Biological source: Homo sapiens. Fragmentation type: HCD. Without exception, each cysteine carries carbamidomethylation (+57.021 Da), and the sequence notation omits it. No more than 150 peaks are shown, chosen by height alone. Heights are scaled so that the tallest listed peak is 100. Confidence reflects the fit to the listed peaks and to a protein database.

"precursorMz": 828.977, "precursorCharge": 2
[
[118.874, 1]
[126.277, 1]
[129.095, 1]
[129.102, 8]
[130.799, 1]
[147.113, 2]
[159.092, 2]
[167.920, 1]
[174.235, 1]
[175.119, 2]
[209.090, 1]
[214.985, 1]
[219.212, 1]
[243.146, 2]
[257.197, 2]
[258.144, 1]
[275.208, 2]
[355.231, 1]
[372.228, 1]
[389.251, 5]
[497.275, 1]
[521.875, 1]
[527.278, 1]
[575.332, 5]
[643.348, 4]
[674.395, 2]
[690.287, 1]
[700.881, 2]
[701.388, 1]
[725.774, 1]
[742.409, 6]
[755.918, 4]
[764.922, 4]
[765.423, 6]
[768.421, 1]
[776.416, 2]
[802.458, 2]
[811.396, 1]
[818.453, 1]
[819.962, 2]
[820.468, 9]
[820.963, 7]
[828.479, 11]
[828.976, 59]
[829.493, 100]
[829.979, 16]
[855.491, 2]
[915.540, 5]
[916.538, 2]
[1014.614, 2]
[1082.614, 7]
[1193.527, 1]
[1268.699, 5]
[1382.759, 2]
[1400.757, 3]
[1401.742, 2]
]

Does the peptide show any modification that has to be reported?
None.

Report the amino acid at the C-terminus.
Residue: lysine (K).

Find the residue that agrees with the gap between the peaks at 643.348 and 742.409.
For a gap of 99.061, the match is valine (V), with residue mass 99.068.

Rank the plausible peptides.
- KKEEQVIQVWNKK - 99%

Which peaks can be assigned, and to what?
precursor++ 828.976; precursor-NH3++ 820.468; y(1)-H2O+ 129.102; b(9)+ 1082.614; precursor-NH3++ M+1 820.963; b(6)+ 742.409; y(12)++ M+1 765.423; y(3)+ 389.251; y(4)+ 575.332; y(7)+ 915.540; b(10)+ 1268.699; b(12)++ 755.918; y(12)++ 764.922; b(5)+ 643.348; y(11)+ 1400.757; y(6)+ 802.458; y(5)+ 674.395; b(11)+ 1382.759; y(2)+ 275.208; y(8)+ 1014.614; precursor-H2O++ 819.962; y(7)+ M+1 916.538; b(7)+ 855.491; y(1)+ 147.113; Imm-W 159.092; b(2)+ 257.197; y(11)++ 700.881; internal-NK 243.146; y(11)++ M+1 701.388; b(4)-H2O+ 497.275; y(3)-NH3+ 372.228; internal-KE 258.144

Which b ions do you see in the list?
b2, b5, b6, b7, b9, b10, b11 and b12.